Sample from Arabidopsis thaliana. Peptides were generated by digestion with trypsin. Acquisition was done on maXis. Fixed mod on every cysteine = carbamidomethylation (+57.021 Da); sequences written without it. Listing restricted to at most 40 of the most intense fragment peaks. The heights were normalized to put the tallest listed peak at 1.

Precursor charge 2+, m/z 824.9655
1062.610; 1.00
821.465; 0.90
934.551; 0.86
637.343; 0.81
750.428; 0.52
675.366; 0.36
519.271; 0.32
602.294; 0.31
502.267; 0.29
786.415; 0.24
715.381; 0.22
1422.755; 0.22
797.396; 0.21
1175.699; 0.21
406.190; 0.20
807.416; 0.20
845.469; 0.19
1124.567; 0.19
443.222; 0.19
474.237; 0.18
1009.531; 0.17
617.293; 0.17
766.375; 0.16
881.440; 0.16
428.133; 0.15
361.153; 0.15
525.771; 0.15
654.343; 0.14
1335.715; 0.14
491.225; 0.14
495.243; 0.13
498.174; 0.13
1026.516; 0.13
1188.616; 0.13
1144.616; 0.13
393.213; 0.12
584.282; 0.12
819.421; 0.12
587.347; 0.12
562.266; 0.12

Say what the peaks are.
637.343 is y5 | 750.428 is y6 +L | 821.465 is y7 +A | 934.551 is y8 +L | 1062.610 is y9 +Q | 1175.699 is y10 +L | 1335.715 is y11 +C | 1422.755 is y12 +S | 474.237 is b4 | 715.381 is b6 +LQ | 361.153 is int(ISC)

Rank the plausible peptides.
- LISCLQLALPFFAR: 99%